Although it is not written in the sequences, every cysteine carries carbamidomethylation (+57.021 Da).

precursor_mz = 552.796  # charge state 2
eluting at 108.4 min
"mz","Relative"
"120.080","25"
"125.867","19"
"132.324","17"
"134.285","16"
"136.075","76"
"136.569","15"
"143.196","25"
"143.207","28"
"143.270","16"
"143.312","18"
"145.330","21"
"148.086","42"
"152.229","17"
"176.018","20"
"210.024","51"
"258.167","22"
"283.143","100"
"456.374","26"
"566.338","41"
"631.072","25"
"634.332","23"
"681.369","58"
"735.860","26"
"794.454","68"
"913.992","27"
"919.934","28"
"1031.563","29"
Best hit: YFIDSTNLK(+4.03)
Probability: 70%
Also possible: another sequence or form 30%
Measured neutral mass: 1103.577 Da
Annotation: immonium F at 120.080, immonium Y at 136.075, a2 at 283.143, y5 at 566.338, y6 at 681.369, y7 at 794.454

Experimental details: The sample was obtained from Homo sapiens. Recorded for this sample: strain: HEK293T; material: cells; extract: FLAG pull-down of PP7-tagged RNA. Digestion protease: trypsin. MS2 spectra: HCD, acquired on Orbitrap Fusion.